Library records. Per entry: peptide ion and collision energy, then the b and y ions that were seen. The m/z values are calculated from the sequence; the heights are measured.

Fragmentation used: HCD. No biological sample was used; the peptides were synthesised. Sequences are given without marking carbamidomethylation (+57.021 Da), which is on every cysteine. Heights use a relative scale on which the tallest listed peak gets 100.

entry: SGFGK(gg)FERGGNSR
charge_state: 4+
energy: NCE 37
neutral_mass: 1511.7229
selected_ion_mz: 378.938
ProductMz | RelativeIntensity | label
----- | ----- | -----
145.061 | 12 | b2
175.119 | 30 | y1
262.151 | 7 | y2
292.129 | 3 | b3
323.673 | 20 | y6^2
388.194 | 23 | y7^2
433.215 | 8 | y4
461.728 | 100 | y8^2
490.237 | 26 | y5
582.797 | 70 | y9^2
611.308 | 22 | y10^2

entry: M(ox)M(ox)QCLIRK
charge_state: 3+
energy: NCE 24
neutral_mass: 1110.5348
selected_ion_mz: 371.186
ProductMz | RelativeIntensity | label
----- | ----- | -----
147.113 | 60 | y1
208.653 | 11 | y3^2
265.195 | 11 | y4^2
295.078 | 8 | b2
303.214 | 35 | y2
345.210 | 100 | y5^2
409.239 | 72 | y6^2
416.298 | 93 | y3
423.137 | 7 | b3
482.757 | 61 | y7^2
529.382 | 19 | y4
583.167 | 24 | b4
689.413 | 11 | y5

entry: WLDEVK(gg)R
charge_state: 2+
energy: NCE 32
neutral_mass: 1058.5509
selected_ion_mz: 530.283
ProductMz | RelativeIntensity | label
----- | ----- | -----
175.119 | 8 | y1
300.171 | 7 | b2
415.198 | 2 | b3
417.257 | 7 | y2
516.325 | 10 | y3
645.368 | 17 | y4
760.395 | 100 | y5
873.479 | 34 | y6

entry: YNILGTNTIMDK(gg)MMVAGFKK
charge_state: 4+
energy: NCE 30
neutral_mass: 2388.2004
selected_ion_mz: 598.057
ProductMz | RelativeIntensity | label
----- | ----- | -----
147.113 | 17 | y1
275.208 | 10 | y2
275.671 | 7 | y5^2
278.114 | 100 | b2
325.205 | 5 | y6^2
391.198 | 30 | b3
479.298 | 24 | y4
504.282 | 8 | b4
550.335 | 49 | y5
577.315 | 20 | y9^2
629.316 | 5 | y16^3
634.828 | 19 | y10^2
649.403 | 32 | y6
667.011 | 8 | y17^3
700.348 | 94 | y11^2
748.372 | 7 | b19^3
756.890 | 38 | y12^2
776.394 | 7 | b7
780.444 | 27 | y7
805.389 | 16 | b13^2
807.414 | 35 | y13^2
864.436 | 27 | y14^2
877.441 | 16 | b8
914.960 | 10 | y15^2
943.470 | 62 | y16^2
1000.012 | 22 | y17^2
1399.689 | 6 | y11